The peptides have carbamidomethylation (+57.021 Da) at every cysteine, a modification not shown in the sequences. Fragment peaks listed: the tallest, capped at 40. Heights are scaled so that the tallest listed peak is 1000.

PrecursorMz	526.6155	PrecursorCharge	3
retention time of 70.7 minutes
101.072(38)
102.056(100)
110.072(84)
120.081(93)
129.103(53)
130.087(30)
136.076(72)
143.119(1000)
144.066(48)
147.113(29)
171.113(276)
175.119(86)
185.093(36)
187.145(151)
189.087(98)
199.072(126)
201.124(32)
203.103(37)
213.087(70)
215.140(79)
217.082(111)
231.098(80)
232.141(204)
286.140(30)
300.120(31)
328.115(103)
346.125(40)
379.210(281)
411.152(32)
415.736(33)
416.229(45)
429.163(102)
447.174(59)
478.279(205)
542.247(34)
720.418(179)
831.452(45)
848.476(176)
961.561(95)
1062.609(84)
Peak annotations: 101.072 [immonium Q]; 102.056 [immonium E]; 120.081 [immonium F]; 143.119 [a(2)]; 171.113 [b(2)]; 175.119 [y(1)]; 187.145 [internal TL-28]; 189.087 [internal DT-28]; 199.072 [internal DT-18]; 203.103 [internal TE-28]; 213.087 [internal TE-18]; 215.140 [internal TL]; 217.082 [internal DT]; 231.098 [internal TE]; 232.141 [y(2)]; 286.140 [b(3)]; 328.115 [internal DTE-18]; 346.125 [internal DTE]; 379.210 [y(3)]; 416.229 [y(6)-17^2]; 447.174 [internal DTET]; 478.279 [y(4)]; 720.418 [y(5)]; 831.452 [y(6)-17]; 848.476 [y(6)]; 961.561 [y(7)]; 1062.609 [y(8)]
Peptide call: AVDTETLQK[GG]VFGR (99%)
Mods: a diglycine remnant of ubiquitin on K9 | Chemical formula: C68H112N20O23 | Theoretical neutral mass: 1576.8209 Da | Intensity explained: 86% | Bonds covered: 10 of 12 | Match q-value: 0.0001 | Protein: Probable ATP-dependent RNA helicase DDX60 (DDX60, Q8IY21) | Taxon: Homo sapiens | Observed mass: 1576.825 Da | Residues the ladder does not order: A1-V2, T4-E5

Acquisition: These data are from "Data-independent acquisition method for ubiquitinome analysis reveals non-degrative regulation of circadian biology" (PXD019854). Organism: Homo sapiens. The study develops a data-independent acquisition workflow for antibody-enriched diGly (ubiquitin remnant) peptides and applies it to TNF signaling and the circadian ubiquitinome in human cell lines. Sample conditions: strain: U2OS; material: cells; treatment: MG132 (proteasome inhibitor); dose: 10 µM; time: 4 h; medium: DMEM with 10% fetal bovine serum; extract: diGly (K-ε-GG) antibody enrichment; fraction: pool P1. The protein sample was treated with trypsin for digestion. Instrument = Q Exactive; fragmentation = HCD.